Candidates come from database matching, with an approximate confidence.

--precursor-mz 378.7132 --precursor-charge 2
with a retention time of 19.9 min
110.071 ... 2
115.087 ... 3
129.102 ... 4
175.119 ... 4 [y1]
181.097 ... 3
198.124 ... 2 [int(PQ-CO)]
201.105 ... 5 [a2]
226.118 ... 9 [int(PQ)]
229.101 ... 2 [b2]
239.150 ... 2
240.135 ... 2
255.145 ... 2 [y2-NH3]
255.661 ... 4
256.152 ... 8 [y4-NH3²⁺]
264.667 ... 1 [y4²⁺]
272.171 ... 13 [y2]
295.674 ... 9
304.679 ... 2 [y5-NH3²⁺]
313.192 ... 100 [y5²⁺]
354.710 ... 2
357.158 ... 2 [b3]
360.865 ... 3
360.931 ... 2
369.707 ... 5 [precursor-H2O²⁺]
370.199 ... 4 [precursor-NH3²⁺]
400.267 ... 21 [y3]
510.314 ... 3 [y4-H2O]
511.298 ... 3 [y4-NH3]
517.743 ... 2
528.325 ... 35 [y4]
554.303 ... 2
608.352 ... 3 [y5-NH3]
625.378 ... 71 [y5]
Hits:
  MPQKPR: very strong, 99%
Elemental formula: C32H57N11O8S
Precursor mass error: +0.8 ppm
Share of listed intensity explained: 88%
Backbone bonds with an ion: 5 of 5
Organism: Homo sapiens
Stretches of unproven order: none

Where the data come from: In terms of species, the sample is from Homo sapiens. Digest: trypsin. Method used for fragmentation: HCD.